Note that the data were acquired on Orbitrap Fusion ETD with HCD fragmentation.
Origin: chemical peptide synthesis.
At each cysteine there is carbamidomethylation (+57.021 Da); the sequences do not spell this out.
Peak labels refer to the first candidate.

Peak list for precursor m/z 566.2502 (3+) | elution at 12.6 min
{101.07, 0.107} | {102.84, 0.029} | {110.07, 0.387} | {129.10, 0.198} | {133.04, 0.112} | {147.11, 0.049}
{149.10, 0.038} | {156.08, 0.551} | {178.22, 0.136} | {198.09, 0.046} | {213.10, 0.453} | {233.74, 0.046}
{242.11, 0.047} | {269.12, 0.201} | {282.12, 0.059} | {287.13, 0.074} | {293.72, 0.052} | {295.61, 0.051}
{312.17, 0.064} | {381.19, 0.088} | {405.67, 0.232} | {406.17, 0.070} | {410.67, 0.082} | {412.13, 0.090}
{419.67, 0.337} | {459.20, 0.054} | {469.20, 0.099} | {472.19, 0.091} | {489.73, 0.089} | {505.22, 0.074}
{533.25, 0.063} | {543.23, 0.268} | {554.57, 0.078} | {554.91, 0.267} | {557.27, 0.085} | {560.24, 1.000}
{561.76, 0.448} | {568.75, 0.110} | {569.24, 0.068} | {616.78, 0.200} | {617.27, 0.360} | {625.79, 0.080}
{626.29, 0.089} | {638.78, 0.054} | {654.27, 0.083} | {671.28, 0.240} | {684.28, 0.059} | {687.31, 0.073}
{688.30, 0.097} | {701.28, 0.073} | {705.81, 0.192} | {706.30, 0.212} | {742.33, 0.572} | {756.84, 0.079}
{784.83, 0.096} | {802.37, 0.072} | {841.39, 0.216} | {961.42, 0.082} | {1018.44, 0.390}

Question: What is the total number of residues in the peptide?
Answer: 16 residues.

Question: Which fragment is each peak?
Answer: {"a1": 101.07, "imm H": 110.07, "imm C(cam)": 133.04, "y1": 156.08, "y2": 213.10, "b3-H2O": 269.12, "GSH internal": 282.12, "b3": 287.13, "y3": 312.17, "GSHV internal": 381.19, "b8-H2O++": 419.67, "QACV internal": 459.20, "b9-H2O++": 469.20, "y4": 472.19, "y9++": 489.73, "b10-NH3++": 505.22, "y10++": 533.25, "y5": 543.23, "precursor-H2O+++": 560.24, "y11++": 561.76, "b11-H2O++": 568.75, "b11-NH3++": 569.24, "y12-H2O++": 616.78, "y12-NH3++": 617.27, "y12++": 625.79, "y12++ M+1": 626.29, "y6-NH3": 654.27, "y6": 671.28, "b13-H2O++": 684.28, "b7-H2O": 701.28, "y13++": 705.81, "y13++ M+1": 706.30, "y7": 742.33, "y15++": 784.83, "y8": 841.39, "y9-NH3": 961.42}

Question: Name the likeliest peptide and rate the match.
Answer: QGTCQGSHVAQACVGH
Confidence in the match: 0.99
Runners-up: nothing close

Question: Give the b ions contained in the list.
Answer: b3.

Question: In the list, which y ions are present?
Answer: y1, y2, y3, y4, y5, y6, y7, y8, y9, y10, y11, y12, y13 and y15.